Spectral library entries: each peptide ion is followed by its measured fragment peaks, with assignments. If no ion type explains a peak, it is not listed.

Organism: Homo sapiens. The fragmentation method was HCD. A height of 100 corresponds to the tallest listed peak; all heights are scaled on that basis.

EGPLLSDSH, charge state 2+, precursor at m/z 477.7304
110.072 44 imm. H
127.087 3 GP-28 internal
155.082 7 GP internal
156.077 48 y1
183.150 35 PL-28 internal
187.071 5 b2
211.144 17 PL internal
225.099 15 y2-18
243.109 48 y2
266.113 90 b3-18
268.166 5 GPL internal
284.123 4 b3
358.137 14 y3
379.199 19 b4-18
384.698 42 y7^2+
413.209 4 y8^2+
427.159 9 y4-18
445.168 90 y4
540.244 19 y5-18
558.252 100 y5
671.334 32 y6
Estimated probability: 99%

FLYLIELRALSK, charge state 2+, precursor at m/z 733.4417
120.081 94 imm. F
129.102 16 y1-18
130.087 5 y1-17
136.076 62 imm. Y
147.113 5 y1
199.181 3 LI-28 internal
216.134 2 y2-18
227.174 3 LI internal
233.165 100 a2
234.145 16 y2
243.134 2 IE internal
249.159 31 LY-28 internal
261.160 77 b2
277.155 24 LY internal
329.222 3 y3-18
390.238 8 LYL internal
418.268 5 y4
424.223 47 b3
465.292 9 y8^2+
509.312 11 a4
521.835 5 y9^2+
537.307 9 b4
574.366 11 y5
603.368 22 y10^2+
669.442 3 y6-18
687.451 50 y6
798.484 7 y7-18
799.473 8 y7-17
816.495 55 y7
929.577 85 y8
1042.663 52 y9
1119.661 8 b9
1204.750 10 a10
1205.729 44 y10
1232.755 5 b10
1319.778 3 b11
Estimated probability: 99%

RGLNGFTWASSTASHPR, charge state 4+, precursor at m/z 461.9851
110.072 15 imm. H
120.081 85 imm. F
159.078 6 AS internal
159.092 68 imm. W
175.119 22 y1
197.105 4 b2-17
205.120 4 y3^2+
230.130 14 WA-28 internal
248.635 4 y4^2+
249.643 3 b5^2+
255.145 8 y2-17
258.126 3 WA internal
260.140 23 TW-28 internal
272.172 69 y2
284.154 9 y5^2+
288.135 22 TW internal
325.673 11 y6-18^2+
327.214 12 b3
334.678 9 y6^2+
369.188 4 y7-18^2+
373.702 9 b7^2+
378.194 17 y7^2+
409.232 22 y3
421.707 21 y8^2+
441.259 14 b4
448.225 7 y9-18^2+
457.228 32 y9^2+
457.484 11 prec-18^4+
457.733 35 y9^2+ iso1
470.284 27 a5
480.268 9 b5-18
481.257 3 b5-17
493.254 3 b9-18^2+
496.262 61 y4
498.279 100 b5
541.756 11 y10-17^2+
550.269 13 y10^2+
567.301 54 y5
600.791 4 y11^2+
617.353 44 a6
628.320 4 b6-17
645.347 52 b6
668.349 34 y6
718.401 17 a7
728.386 17 b7-18
746.395 32 b7
755.379 35 y7
842.413 49 y8
913.448 44 y9
Estimated probability: 99%

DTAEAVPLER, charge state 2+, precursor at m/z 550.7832
145.097 2 TA-28 internal
155.082 4 TA-18 internal
173.092 9 TA internal
175.119 19 y1
183.077 2 AE-18 internal
183.149 3 PL-28 internal
189.087 14 a2
199.072 45 b2-18
201.087 20 AE internal
211.144 4 PL internal
217.082 11 b2
270.109 28 b3-18
272.124 17 AEA internal
284.124 1 TAE-18 internal
287.135 2 y2-17
288.119 4 b3
302.136 2 TAE internal
304.161 2 y2
340.187 4 PLE internal
373.174 2 TAEA internal
399.151 5 b4-18
417.162 4 b4
417.246 2 y3
470.188 5 b5-18
488.199 6 b5
496.289 2 y4-18
497.272 14 y4-17
514.299 100 y4
569.257 2 b6-18
595.356 1 y5-18
596.345 1 y5-17
613.367 32 y5
684.404 58 y6
795.437 5 y7-18
813.447 25 y7
884.484 17 y8
Estimated probability: 99%

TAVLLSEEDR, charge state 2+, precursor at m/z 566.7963
145.097 21 a2
173.092 58 b2
175.119 5 y1
185.166 8 VL-28 internal
199.181 2 LL-28 internal
213.160 15 VL internal
227.176 2 LL internal
272.161 70 b3
290.146 2 y2
326.245 2 VLL internal
357.250 5 a4
385.245 29 b4
419.189 6 y3
470.336 6 a5
471.749 2 y8-18^2+
480.318 3 b5-18
480.756 10 y8^2+
498.328 14 b5
548.234 17 y4
557.791 6 prec-18^2+
585.365 2 b6
617.252 2 y5-18
635.264 100 y5
748.348 98 y6
861.432 82 y7
960.501 39 y8
Estimated probability: 99%